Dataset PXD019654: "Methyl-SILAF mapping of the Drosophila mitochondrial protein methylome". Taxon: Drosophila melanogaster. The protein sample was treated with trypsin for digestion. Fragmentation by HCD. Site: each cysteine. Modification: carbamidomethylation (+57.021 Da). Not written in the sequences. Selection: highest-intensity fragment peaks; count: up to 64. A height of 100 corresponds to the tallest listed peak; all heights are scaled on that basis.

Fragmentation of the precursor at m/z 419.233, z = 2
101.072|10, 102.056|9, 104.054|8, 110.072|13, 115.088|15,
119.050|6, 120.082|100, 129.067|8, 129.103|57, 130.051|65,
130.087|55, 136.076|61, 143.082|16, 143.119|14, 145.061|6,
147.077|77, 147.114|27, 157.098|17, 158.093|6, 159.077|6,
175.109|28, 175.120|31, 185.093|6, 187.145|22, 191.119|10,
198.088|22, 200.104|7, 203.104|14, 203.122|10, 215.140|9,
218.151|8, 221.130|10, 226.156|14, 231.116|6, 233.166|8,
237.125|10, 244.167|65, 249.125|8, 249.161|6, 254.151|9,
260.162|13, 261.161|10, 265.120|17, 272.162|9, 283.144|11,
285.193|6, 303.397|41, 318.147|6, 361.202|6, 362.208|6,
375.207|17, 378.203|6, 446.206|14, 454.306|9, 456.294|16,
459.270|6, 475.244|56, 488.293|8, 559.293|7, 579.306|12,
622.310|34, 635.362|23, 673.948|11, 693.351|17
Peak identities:
147.114: y1
244.167: y2
375.207: y3
488.293: y4
635.362: y5
203.104: b2
129.103: y1-H2O
130.087: y1-NH3
226.156: y2-H2O
185.093: b2-H2O
175.109: a2
362.208: internal TFI
104.054: immonium M
120.082: immonium F
Putative peptide: TTFIMPK 99%
Modified residues: none
Intensity explained: 34%
Bonds covered: 5 of 6